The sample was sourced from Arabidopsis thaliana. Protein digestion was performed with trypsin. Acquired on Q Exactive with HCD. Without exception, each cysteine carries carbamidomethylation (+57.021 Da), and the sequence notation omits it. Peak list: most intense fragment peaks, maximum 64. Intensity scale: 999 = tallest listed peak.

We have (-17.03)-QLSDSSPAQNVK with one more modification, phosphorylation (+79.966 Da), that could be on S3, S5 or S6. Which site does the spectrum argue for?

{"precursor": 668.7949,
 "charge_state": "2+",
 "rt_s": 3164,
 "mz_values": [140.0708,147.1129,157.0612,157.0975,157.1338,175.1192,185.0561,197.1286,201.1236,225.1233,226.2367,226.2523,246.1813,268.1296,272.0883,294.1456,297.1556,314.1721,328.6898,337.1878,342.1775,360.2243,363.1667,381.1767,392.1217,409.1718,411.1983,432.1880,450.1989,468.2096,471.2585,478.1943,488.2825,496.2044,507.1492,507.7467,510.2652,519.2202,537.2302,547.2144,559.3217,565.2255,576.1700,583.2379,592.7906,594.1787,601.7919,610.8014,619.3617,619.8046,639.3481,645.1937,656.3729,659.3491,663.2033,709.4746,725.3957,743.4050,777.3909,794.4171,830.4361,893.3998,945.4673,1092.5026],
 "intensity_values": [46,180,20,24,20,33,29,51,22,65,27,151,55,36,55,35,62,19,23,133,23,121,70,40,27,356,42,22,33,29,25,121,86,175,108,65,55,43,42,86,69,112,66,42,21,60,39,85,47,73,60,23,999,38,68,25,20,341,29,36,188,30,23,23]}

The modified residue is S3: (-17.03)-QLS(+79.97)DSSPAQNVK. For b3 at 392.1217, b4 at 507.1492 and y8 at 830.4361, S3 gives a match and placement on S5 gives none. Supporting ion data: b4 at 507.1492, y7 at 743.4050 and y8 at 830.4361. Fit: S3, not S6.

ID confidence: 99%
Ions assigned: 147.1129 is y1; 197.1286 is a2; 225.1233 is b2; 246.1813 is y2; 294.1456 is b3-H3PO4; 297.1556 is int(PAQ); 328.6898 is y6++; 342.1775 is int(QNV); 360.2243 is y3; 392.1217 is b3; 409.1718 is b4-H3PO4; 411.1983 is int(PAQN); 471.2585 is y4-NH3; 488.2825 is y4; 496.2044 is b5-H3PO4; 507.1492 is b4; 507.7467 is y10-H3PO4++; 510.2652 is int(PAQNV); 559.3217 is y5; 576.1700 is b5-H2O; 583.2379 is b6-H3PO4; 594.1787 is b5; 619.8046 is p-H3PO4++; 639.3481 is y6-NH3; 656.3729 is y6; 663.2033 is b6-H2O; 725.3957 is y7-H2O; 743.4050 is y7; 830.4361 is y8; 945.4673 is y9; 1092.5026 is b11-H3PO4